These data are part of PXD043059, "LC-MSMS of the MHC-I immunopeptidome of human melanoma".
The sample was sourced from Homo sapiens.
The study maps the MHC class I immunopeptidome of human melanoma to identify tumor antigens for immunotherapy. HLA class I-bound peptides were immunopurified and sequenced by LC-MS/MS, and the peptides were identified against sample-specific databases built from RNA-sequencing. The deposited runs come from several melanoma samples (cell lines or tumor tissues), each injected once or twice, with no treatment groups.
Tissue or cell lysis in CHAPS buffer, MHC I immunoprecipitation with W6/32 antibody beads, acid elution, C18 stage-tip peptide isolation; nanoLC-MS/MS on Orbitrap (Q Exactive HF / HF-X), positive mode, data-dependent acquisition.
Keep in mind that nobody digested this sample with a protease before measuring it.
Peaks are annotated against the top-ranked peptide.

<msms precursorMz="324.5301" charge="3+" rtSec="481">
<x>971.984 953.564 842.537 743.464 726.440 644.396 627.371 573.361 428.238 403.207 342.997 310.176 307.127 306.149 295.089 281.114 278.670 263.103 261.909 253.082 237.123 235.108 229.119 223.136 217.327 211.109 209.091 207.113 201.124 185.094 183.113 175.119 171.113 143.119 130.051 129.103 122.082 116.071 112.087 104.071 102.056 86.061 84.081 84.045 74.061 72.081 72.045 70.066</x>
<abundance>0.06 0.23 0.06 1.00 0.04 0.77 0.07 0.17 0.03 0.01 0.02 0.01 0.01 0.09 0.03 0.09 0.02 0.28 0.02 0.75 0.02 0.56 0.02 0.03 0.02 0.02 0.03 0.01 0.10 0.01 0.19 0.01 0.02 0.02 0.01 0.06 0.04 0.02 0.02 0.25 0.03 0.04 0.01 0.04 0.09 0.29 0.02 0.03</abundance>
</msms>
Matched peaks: 175.119 (y1); 223.136 (y4++); 573.361 (y5); 644.396 (y6); 743.464 (y7); 842.537 (y8); 229.119 (b2); 428.238 (y4-NH3); 278.670 (y5-NH3++); 627.371 (y6-NH3); 726.440 (y7-NH3); 211.109 (b2-H2O); 310.176 (b3-H2O); 102.056 (a1); 201.124 (a2); 143.119 (internal VA-CO); 171.113 (internal VA); 72.081 (immonium V); 84.045 (immonium E-H2O); 84.081 (immonium K-NH3); 112.087 (immonium R-NH3)
Assignment: EVVAKGRGR (firm, 99%)
Modifications: none | Bond coverage: 6 of 8 | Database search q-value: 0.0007 | Protein: U6 snRNA-associated Sm-like protein LSm4 (LSM4, Q9Y4Z0) | Neutral mass: 970.568 Da | Residues the ladder does not order: G6-G8